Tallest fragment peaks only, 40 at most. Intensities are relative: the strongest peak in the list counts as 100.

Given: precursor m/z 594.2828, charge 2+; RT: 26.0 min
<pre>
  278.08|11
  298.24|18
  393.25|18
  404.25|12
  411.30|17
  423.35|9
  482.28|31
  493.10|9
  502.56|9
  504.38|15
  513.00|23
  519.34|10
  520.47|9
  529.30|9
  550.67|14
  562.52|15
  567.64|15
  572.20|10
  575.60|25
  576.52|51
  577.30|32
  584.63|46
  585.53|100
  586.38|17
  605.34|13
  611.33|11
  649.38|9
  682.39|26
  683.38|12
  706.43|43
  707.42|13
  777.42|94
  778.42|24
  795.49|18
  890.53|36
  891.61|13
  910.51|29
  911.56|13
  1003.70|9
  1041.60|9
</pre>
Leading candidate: YNDLYDKEK
Confidence: 99%
Chemical formula: C53H78N12O19; Calculated monoisotopic mass: 1186.5506 Da; Mass error: +0.4 ppm; Explained intensity: 32%; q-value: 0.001; Source protein: Chromosome partition protein Smc (smc, A0AB74R098); Location: 799-807; Taxon: Clostridioides difficile; Neutral mass: 1186.551 Da; Residues the ladder does not order: K7-E8
Assignments: 278.08 -> b2+, 393.25 -> b3+, 404.25 -> y3+, 513.00 -> y8++, 519.34 -> y4+, 585.53 -> precursor-H2O++, 682.39 -> y5+, 683.38 -> y5+ iso1, 795.49 -> y6+, 910.51 -> y7+, 911.56 -> y7+ iso1, 1041.60 -> b8+

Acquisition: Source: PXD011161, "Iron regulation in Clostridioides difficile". Species: Clostridioides difficile 050-P50-2011. For digestion, trypsin was used. The spectra come from LTQ Orbitrap Elite, and fragmentation was by CID. Expect fragment mass errors of up to 0.5 m/z.